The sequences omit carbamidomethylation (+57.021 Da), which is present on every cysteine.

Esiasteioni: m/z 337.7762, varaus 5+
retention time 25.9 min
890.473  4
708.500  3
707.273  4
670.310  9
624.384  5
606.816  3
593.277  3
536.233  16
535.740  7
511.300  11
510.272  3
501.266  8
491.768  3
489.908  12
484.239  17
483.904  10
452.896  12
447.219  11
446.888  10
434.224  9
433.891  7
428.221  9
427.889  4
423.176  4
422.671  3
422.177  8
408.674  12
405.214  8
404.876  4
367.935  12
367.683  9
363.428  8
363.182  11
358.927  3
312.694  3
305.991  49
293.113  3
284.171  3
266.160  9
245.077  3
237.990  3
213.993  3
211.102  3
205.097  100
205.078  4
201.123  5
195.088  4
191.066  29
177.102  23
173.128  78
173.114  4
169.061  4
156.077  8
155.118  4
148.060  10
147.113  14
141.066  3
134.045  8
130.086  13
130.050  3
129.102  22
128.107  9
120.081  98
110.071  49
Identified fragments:
mz,ion
110.071,immonium H
129.102,y1-H2O
130.086,y1-NH3
147.113,y1
173.128,a2
201.123,b2
266.160,y2-H2O
284.171,y2
312.694,y5^2+
404.876,y10^3+
433.891,y11^3+
434.224,y11^3+ iso1
452.896,y12^3+
501.266,y8-NH3^2+
511.300,y4
606.816,y10^2+
624.384,y5
890.473,y7
Peptide: TVQGSGHQEHINIHK (secure, 99%)
Modified residues: none | Calculated mass: 1683.8441 Da | Mass error: +0.3 ppm | Explained intensity: 31% | Bonds covered: 9 of 14 | Precursor neutral mass: 1683.845 Da | Order not shown by the fragments: T1-V2, G6-Q8, E9-H10, N12-I13

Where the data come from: Source organism: Homo sapiens. Peptides were generated by digestion with trypsin. MS/MS fragmentation: HCD.